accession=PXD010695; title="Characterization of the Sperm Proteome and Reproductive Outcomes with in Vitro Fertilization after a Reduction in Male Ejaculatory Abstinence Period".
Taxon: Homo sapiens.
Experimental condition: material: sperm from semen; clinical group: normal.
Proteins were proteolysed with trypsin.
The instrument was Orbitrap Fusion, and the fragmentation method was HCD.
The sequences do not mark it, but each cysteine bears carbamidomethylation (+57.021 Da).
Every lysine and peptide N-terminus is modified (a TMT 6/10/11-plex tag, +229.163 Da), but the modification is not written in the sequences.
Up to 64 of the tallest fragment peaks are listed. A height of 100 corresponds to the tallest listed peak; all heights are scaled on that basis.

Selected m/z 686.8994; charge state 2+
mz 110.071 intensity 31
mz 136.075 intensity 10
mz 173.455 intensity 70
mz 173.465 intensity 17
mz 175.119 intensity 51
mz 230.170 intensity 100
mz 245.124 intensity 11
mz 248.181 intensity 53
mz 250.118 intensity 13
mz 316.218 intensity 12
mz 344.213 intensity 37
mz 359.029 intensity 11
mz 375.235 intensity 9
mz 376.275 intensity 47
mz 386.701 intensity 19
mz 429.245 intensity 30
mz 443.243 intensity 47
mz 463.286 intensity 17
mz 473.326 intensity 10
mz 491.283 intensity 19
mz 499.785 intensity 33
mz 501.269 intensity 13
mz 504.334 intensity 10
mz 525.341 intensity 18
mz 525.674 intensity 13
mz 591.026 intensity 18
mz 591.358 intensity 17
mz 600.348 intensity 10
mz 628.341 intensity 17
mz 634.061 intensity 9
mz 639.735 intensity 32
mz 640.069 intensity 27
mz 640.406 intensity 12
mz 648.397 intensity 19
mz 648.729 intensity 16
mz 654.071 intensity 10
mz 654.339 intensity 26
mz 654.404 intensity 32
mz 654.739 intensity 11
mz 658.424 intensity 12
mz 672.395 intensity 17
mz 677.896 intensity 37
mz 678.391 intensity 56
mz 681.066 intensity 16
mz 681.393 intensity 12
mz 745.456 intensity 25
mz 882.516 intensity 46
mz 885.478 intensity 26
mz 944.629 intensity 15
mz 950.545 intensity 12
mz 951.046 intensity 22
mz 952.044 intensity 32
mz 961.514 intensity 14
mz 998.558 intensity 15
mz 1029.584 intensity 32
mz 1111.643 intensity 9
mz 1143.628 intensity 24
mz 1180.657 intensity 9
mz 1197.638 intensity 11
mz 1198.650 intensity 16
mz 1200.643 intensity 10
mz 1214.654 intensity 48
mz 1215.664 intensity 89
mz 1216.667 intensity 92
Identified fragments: [(175.12, "y1"), (375.24, "y3"), (658.42, "y6"), (745.46, "y7"), (882.52, "y8"), (1029.58, "y9"), (344.21, "b1"), (491.28, "b2"), (628.34, "b3"), (386.70, "b5²⁺"), (885.48, "b6"), (443.24, "b6²⁺"), (998.56, "b7"), (499.79, "b7²⁺"), (1111.64, "b8"), (245.12, "y2-NH3"), (316.22, "a1"), (463.29, "a2"), (600.35, "a3"), (677.90, "p-H2O²⁺"), (678.39, "p-NH3²⁺"), (110.07, "immonium H"), (230.17, "cleaved tag")]
Candidates:
1. NFHSGLLLSR [0.99]
Formula: C59[13C]4H102N17[15N]O16; Explained intensity: 41%; Backbone bonds with an ion: 9 of 9; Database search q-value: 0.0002; Protein: Cilia- and flagella- associated protein 210 (CFAP210, Q0VFZ6); Location: 154-163; Species: Homo sapiens